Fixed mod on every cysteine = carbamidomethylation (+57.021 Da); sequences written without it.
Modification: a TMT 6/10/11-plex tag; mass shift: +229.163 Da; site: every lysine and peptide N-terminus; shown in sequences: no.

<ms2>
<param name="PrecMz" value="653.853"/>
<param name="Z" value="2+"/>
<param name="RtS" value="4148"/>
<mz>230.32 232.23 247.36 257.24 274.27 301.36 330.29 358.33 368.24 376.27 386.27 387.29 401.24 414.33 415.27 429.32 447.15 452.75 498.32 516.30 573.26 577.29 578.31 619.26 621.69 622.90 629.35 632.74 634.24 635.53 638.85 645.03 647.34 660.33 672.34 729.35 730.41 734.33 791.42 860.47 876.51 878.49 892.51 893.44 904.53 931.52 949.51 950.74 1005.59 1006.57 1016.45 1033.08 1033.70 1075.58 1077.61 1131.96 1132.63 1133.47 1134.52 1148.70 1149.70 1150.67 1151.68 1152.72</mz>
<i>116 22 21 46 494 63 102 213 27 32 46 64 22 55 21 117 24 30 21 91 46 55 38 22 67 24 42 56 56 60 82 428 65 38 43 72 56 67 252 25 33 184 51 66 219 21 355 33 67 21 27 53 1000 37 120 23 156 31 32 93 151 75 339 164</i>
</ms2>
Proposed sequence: QASMSGLEVR
How sure: 99%
Calculated mass: 1305.6914 Da; Explained intensity: 63%; Bonds covered: 7 of 9; Source protein: Adenosylhomocysteinase (PAPYR_7721, A0ABQ8UEP3); Position in protein: 285-294; Protein's organism: Paratrimastix pyriformis; Observed mass: 1305.691 Da
What each peak is:
mz,ion
274.27,y2
660.33,y6
878.49,y8
949.51,y9
358.33,b1
429.32,b2
647.34,b4
734.33,b5
904.53,b7
1033.70,b8
1132.63,b9
257.24,y2-NH3
386.27,y3-NH3
860.47,y8-H2O
931.52,y9-H2O
629.35,b4-H2O
1016.45,b8-NH3
330.29,a1
401.24,a2
876.51,a7
1005.59,a8
516.30,b3 or y4
791.42,y7 or b6
645.03,precursor-H2O 2+
1133.47,b9 M+1

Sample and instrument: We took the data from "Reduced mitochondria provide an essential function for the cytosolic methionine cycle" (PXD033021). Species: Paratrimastix pyriformis. The digesting enzyme was trypsin. Spectra were acquired by CID fragmentation; the instrument was Orbitrap Fusion. Fragment tolerance: 0.5 m/z.